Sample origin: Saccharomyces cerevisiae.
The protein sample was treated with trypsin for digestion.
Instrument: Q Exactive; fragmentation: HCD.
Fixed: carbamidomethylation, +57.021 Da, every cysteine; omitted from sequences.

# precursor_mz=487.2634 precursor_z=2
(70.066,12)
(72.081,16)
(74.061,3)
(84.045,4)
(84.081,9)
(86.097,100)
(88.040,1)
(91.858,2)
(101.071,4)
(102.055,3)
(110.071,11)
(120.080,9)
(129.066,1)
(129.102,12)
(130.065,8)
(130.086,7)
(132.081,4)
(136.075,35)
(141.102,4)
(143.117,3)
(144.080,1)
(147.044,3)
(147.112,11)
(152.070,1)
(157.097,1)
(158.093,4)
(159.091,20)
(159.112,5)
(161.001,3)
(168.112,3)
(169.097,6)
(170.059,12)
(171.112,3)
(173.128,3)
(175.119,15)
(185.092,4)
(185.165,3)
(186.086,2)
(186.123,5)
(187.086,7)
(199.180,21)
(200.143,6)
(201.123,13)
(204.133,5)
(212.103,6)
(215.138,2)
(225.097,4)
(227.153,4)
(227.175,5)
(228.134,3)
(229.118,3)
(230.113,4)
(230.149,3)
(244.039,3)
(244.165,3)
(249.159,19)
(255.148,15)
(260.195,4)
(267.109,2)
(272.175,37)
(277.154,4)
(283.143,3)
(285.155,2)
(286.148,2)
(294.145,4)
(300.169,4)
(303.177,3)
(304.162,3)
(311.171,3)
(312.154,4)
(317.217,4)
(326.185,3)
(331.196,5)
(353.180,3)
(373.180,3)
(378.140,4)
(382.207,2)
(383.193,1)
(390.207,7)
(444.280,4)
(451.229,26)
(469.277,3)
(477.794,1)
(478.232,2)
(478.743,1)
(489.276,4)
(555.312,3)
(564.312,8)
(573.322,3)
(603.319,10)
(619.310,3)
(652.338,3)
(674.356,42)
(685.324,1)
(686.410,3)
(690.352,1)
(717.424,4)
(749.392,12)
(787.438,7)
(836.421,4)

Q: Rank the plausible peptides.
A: WIANVSGAR (prob. 99%)

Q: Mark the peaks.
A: 72.08 is V immonium, 86.10 is L/I immonium, 158.09 is y1-NH3+, 159.09 is W immonium, 175.12 is y1+, 272.18 is a2+, 285.16 is internal-ANV, 286.15 is y3-NH3+, 300.17 is b2+, 303.18 is y3+, 373.18 is y4-NH3+, 390.21 is y4+, 489.28 is y5+, 603.32 is y6+, 674.36 is y7+, 787.44 is y8+

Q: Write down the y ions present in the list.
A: y1, y3, y4, y5, y6, y7 and y8.

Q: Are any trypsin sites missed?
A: No, none.

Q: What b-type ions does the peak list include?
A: b2.

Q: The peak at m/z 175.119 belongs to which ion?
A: The peak at m/z 175.119 comes from y1+, that is, the last residue (R), charge 1+.